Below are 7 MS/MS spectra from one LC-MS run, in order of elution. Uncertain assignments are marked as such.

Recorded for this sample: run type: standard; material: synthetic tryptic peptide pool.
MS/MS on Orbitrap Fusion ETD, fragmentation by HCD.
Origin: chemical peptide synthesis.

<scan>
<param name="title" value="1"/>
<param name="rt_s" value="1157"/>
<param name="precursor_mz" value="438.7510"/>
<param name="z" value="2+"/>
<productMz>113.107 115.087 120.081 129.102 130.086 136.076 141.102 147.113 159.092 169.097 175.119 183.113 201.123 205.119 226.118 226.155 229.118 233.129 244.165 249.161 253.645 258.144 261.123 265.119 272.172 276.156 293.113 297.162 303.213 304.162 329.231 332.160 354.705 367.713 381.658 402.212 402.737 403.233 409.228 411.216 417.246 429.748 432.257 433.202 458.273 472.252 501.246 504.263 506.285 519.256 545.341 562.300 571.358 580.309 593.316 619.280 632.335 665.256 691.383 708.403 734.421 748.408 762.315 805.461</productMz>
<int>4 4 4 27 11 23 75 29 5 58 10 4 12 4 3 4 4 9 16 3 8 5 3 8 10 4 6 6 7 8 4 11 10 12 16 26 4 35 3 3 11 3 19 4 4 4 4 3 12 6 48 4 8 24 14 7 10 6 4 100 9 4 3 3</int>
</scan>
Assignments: none
Candidate peptides: no confident match

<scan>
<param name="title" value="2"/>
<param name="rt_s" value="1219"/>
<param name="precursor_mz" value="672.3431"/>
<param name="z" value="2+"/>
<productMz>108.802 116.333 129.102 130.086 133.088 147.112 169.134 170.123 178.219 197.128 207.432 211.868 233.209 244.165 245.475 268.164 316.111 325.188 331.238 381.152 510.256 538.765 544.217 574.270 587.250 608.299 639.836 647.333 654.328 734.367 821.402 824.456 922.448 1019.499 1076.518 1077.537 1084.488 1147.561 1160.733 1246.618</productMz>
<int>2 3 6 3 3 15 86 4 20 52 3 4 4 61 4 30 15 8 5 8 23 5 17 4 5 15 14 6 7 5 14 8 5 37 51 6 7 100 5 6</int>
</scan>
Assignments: 147.112 y1 | 331.238 y3 | 647.333 y6 | 734.367 y7 | 821.402 y8 | 922.448 y9 | 1019.499 y10 | 510.256 y10^2+ | 1076.518 y11 | 538.765 y11^2+ | 1147.561 y12 | 1246.618 y13 | 197.128 b2 | 268.164 b3 | 325.188 b4 | 1084.488 b12 | 129.102 y1-18 | 130.086 y1-17 | 169.134 a2
Candidate peptides:
* PVAGPTSSSNDALK [secure]
Calculated monoisotopic mass: 1342.6729 Da; Share of listed intensity explained: 69%; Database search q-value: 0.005

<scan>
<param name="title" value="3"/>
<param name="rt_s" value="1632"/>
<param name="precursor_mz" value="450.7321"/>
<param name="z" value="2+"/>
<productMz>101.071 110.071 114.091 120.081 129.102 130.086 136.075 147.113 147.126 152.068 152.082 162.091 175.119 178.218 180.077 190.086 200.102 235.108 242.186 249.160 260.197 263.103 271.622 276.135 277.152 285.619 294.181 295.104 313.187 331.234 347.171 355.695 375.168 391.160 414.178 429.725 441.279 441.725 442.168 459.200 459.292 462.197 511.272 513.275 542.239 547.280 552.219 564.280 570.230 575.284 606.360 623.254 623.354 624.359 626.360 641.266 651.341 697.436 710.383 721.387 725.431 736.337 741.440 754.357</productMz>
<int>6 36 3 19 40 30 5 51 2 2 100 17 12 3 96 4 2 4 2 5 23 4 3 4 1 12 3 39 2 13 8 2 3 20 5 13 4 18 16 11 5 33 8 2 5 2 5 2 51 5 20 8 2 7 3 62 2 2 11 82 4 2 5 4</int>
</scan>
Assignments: 147.113 y1 | 260.197 y2 | 331.234 y3 | 459.292 y4 | 606.360 y5 | 721.387 y6 | 180.077 b1 | 295.104 b2 | 442.168 b3 | 570.230 b4 | 285.619 b4^2+ | 641.266 b5 | 754.357 b6 | 129.102 y1-18 | 130.086 y1-17 | 242.186 y2-18 | 441.279 y4-18 | 552.219 b4-18 | 623.254 b5-18 | 736.337 b6-18 | 152.082 a1 | 414.178 a3 | 542.239 a4 | 441.725 precursor-18^2+ | 200.102 int QA | 235.108 int DF-28 | 263.103 int DF | 276.135 int FQ | 313.187 int QAL | 347.171 int FQA | 391.160 int DFQ | 462.197 int DFQA | 101.071 Q immonium | 110.071 H immonium | 120.081 F immonium
Candidate peptides:
* (ac)-HDFQALK [probable]
Calculated monoisotopic mass: 899.4501 Da; Share of listed intensity explained: 85%; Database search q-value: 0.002

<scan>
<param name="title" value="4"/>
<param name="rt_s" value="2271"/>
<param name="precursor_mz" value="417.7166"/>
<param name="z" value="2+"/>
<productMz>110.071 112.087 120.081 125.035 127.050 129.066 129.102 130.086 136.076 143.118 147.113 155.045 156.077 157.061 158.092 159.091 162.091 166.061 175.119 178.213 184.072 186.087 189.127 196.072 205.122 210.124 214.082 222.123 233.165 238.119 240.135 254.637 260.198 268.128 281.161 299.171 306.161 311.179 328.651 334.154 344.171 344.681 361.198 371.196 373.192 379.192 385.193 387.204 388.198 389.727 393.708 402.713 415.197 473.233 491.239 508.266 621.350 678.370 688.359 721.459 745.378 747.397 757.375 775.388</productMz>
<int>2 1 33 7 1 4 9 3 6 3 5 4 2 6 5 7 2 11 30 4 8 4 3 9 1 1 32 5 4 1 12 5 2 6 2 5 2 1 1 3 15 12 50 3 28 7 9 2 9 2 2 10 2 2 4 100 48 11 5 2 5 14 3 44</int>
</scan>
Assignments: 175.119 y1 | 361.198 y2 | 508.266 y3 | 621.350 y4 | 311.179 y4^2+ | 678.370 y5 | 747.397 y6 | 157.061 b2 | 214.082 b3 | 158.092 y1-17 | 344.171 y2-17 | 491.239 y3-17 | 196.072 b3-18 | 129.066 a2 | 186.087 a3 | 127.050 int S(-h2o)G | 222.123 int S(-h2o)GL-18 | 240.135 int S(-h2o)GL | 306.161 int FW-28 | 334.154 int FW | 387.204 int S(-h2o)GLF | 112.087 R-17 immonium | 120.081 F immonium | 159.091 W immonium
Candidate peptides:
* SS(-h2o)GLFWR [probable]
* S(-h2o)SGLFWR [outside chance]
Localization is not certain.
Calculated monoisotopic mass: 833.4184 Da; Share of listed intensity explained: 62%; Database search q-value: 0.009

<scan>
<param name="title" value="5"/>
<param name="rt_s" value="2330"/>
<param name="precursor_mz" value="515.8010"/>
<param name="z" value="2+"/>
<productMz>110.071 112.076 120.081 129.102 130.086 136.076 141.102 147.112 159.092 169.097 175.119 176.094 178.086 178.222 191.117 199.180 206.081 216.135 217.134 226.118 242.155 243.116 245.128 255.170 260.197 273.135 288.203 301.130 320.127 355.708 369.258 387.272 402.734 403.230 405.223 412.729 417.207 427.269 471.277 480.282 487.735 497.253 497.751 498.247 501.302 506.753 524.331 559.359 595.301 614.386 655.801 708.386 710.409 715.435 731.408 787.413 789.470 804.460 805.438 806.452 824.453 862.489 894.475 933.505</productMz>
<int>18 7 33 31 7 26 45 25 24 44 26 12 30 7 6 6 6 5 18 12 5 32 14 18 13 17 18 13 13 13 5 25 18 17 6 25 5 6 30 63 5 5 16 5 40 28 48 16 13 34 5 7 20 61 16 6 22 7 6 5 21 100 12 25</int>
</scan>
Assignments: 147.112 y1 | 260.197 y2 | 501.302 y5 | 614.386 y6 | 715.435 y7 | 480.282 y9^2+ | 169.097 b2 | 417.207 b4 | 129.102 y1-18 | 130.086 y1-17 | 471.277 y9-18^2+ | 141.102 a2 | 120.081 F immonium
Candidate peptides:
* APFTLGPSLK [secure]
Calculated monoisotopic mass: 1029.5859 Da; Share of listed intensity explained: 34%; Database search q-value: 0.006

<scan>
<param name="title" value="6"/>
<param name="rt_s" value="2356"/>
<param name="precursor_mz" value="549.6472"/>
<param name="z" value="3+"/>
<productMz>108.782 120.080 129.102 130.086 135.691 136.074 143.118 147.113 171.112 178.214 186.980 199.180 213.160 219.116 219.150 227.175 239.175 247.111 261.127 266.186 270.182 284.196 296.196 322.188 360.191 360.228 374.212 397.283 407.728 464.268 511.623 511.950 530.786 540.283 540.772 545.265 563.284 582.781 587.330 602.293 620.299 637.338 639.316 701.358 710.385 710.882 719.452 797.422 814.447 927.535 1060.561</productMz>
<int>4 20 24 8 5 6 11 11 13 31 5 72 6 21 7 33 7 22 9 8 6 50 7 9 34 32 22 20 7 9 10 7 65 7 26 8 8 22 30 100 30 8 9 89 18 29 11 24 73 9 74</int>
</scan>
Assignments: 147.113 y1 | 719.452 y6 | 360.228 y6^2+ | 1060.561 y9 | 530.786 y9^2+ | 587.330 y10^2+ | 710.385 y12^2+ | 227.175 b2 | 374.212 b3 | 129.102 y1-18 | 130.086 y1-17 | 199.180 a2 | 136.074 Y immonium | 710.882 y12^2+ 13C
Candidate peptides:
* IIM(ox)VLPEDPKYALK at M+1 [probable]
Calculated monoisotopic mass: 1644.9161 Da; Share of listed intensity explained: 37%

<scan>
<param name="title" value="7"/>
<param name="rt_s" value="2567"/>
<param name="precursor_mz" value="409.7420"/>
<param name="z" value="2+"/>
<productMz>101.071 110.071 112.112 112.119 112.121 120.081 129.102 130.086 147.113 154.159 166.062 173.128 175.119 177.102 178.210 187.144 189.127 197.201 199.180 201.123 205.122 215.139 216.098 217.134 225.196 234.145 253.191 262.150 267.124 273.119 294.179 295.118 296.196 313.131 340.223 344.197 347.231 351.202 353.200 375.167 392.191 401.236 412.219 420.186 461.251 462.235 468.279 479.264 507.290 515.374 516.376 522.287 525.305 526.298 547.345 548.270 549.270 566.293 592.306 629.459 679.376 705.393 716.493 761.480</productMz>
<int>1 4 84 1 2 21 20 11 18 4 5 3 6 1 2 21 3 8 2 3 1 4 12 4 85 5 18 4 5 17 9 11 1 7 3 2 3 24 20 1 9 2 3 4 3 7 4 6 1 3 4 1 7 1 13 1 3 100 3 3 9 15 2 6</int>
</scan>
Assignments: 147.113 y1 | 294.179 y2 | 351.202 y3 | 479.264 y4 | 566.293 y5 | 679.376 y6 | 253.191 b2 | 340.223 b3 | 468.279 b4 | 525.305 b5 | 129.102 y1-18 | 130.086 y1-17 | 461.251 y4-18 | 462.235 y4-17 | 549.270 y5-17 | 507.290 b5-18 | 112.112 a1 | 225.196 a2 | 173.128 int LS-28 | 201.123 int LS | 216.098 int SQ | 273.119 int SQG | 420.186 int SQGF | 101.071 Q immonium | 120.081 F immonium
Candidate peptides:
* (+26)-ILSQGFK [favoured]